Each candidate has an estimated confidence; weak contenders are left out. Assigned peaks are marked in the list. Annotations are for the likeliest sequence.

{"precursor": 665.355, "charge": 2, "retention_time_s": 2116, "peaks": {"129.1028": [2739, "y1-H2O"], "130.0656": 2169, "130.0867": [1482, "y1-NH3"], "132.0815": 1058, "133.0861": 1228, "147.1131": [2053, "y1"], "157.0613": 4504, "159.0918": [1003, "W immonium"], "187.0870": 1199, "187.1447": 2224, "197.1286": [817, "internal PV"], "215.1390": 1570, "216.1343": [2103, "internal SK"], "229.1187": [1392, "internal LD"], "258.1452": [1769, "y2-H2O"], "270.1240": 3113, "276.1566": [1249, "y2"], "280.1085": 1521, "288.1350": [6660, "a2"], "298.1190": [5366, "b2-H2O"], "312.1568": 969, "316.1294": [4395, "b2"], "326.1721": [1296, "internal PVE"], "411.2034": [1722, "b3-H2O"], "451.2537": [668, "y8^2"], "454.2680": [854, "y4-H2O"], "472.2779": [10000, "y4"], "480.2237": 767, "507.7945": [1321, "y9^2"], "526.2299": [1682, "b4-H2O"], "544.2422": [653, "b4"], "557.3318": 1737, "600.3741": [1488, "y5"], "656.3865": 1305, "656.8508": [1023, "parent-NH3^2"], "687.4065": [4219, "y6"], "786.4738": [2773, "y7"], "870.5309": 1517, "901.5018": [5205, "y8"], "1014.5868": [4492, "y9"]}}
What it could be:
- EWLDVSKPVEK (0.99)
Modifications: none; Intensity explained: 73%; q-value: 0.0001; Observed mass: 1328.695 Da; Order taken from the database: E1-W2, P8-V9

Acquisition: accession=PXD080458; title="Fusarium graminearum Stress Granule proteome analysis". The specimen is from Fusarium graminearum. Sample conditions: extract: stress granule-enriched fraction. For digestion, trypsin was used. The measurements were made on Q Exactive.